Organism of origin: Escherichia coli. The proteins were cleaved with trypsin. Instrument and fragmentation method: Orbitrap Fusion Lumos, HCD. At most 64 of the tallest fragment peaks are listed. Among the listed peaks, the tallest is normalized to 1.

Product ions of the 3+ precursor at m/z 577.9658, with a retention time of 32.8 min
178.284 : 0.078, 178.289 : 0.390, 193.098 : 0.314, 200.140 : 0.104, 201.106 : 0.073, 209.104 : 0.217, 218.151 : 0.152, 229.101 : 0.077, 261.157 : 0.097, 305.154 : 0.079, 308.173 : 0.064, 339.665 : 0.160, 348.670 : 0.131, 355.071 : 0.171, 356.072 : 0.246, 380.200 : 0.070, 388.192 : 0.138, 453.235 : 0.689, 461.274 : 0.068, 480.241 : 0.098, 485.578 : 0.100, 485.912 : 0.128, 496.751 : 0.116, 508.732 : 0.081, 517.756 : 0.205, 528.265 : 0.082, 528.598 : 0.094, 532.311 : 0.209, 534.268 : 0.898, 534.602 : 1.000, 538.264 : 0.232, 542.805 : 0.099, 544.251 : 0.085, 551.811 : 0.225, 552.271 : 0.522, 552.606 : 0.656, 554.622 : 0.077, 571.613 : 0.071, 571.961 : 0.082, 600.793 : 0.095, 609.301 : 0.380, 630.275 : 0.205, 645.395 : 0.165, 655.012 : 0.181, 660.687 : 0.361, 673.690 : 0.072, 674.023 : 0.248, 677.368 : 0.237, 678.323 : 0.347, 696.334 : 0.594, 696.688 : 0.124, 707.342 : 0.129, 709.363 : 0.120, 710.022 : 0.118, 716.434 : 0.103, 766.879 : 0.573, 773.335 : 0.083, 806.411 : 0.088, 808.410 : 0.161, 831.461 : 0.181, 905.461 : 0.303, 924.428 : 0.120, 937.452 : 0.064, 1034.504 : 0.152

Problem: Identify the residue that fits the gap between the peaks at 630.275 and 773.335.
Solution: Here the gap is 143.060, a match for glutamate (E) with methylation with its residue mass of 143.058.

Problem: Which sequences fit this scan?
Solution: AKDEADE(me)KDAIATVNK
Estimated probability: 90%

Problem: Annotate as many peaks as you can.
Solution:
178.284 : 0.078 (n/a), 178.289 : 0.390 (n/a), 193.098 : 0.314 (n/a), 200.140 : 0.104 (b2), 201.106 : 0.073 (n/a), 209.104 : 0.217 (n/a), 218.151 : 0.152 (n/a), 229.101 : 0.077 (n/a), 261.157 : 0.097 (y2), 305.154 : 0.079 (n/a), 308.173 : 0.064 (n/a), 339.665 : 0.160 (n/a), 348.670 : 0.131 (n/a), 355.071 : 0.171 (n/a), 356.072 : 0.246 (n/a), 380.200 : 0.070 (n/a), 388.192 : 0.138 (n/a), 453.235 : 0.689 (n/a), 461.274 : 0.068 (y4), 480.241 : 0.098 (n/a), 485.578 : 0.100 (n/a), 485.912 : 0.128 (n/a), 496.751 : 0.116 (n/a), 508.732 : 0.081 (b9^2), 517.756 : 0.205 (n/a), 528.265 : 0.082 (n/a), 528.598 : 0.094 (n/a), 532.311 : 0.209 (y5), 534.268 : 0.898 (n/a), 534.602 : 1.000 (n/a), 538.264 : 0.232 (n/a), 542.805 : 0.099 (y10-H2O^2), 544.251 : 0.085 (b10^2), 551.811 : 0.225 (y10^2), 552.271 : 0.522 (n/a), 552.606 : 0.656 (n/a), 554.622 : 0.077 (n/a), 571.613 : 0.071 (n/a), 571.961 : 0.082 (p-H2O^3), 600.793 : 0.095 (b11^2), 609.301 : 0.380 (n/a), 630.275 : 0.205 (b6), 645.395 : 0.165 (y6), 655.012 : 0.181 (n/a), 660.687 : 0.361 (n/a), 673.690 : 0.072 (n/a), 674.023 : 0.248 (n/a), 677.368 : 0.237 (n/a), 678.323 : 0.347 (b13-NH3^2), 696.334 : 0.594 (n/a), 696.688 : 0.124 (n/a), 707.342 : 0.129 (n/a), 709.363 : 0.120 (y13^2), 710.022 : 0.118 (n/a), 716.434 : 0.103 (y7), 766.879 : 0.573 (y14^2), 773.335 : 0.083 (b7), 806.411 : 0.088 (n/a), 808.410 : 0.161 (n/a), 831.461 : 0.181 (y8), 905.461 : 0.303 (n/a), 924.428 : 0.120 (n/a), 937.452 : 0.064 (n/a), 1034.504 : 0.152 (n/a)